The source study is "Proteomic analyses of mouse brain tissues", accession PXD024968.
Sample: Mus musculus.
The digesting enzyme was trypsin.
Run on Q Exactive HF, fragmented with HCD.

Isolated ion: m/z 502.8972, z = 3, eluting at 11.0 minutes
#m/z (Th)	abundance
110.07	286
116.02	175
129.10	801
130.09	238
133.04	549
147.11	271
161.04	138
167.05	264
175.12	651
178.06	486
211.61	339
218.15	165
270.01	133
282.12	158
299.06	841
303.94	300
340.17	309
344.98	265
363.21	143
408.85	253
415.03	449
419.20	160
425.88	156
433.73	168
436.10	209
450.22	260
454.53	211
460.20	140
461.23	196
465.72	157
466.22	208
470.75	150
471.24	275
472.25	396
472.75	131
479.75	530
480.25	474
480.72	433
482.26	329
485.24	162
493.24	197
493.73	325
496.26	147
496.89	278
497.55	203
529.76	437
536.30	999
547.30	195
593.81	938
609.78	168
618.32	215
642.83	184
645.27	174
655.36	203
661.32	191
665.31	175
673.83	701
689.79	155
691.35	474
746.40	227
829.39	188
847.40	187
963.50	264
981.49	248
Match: C[Carbamidomethyl]C[Carbamidomethyl]DIPSRRDEAK, 0.99
Precursor mass error: -1.1 ppm
Matched intensity: 34%
Cleavages seen: 7 of 11
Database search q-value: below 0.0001
Protein match: Collagen alpha-1(XII) chain (Col12a1, Q60847)
Protein positions: 2722-2733
Neutral mass: 1505.670 Da
Residues whose order the peaks leave open: P5-R7, R8-E10
Interpreted peaks:
- y1, 147.11
- y2, 218.15
- y5, 618.32
- y8²⁺, 479.75
- y9²⁺, 536.30
- y10²⁺, 593.81
- y11²⁺, 673.83
- b3, 436.10
- b10²⁺, 645.27
- y1-H2O, 129.10
- y1-NH3, 130.09
- y8-H2O²⁺, 470.75
- y8-NH3²⁺, 471.24
- y11-NH3²⁺, 665.31
- a1, 133.04
- prec-H2O³⁺, 496.89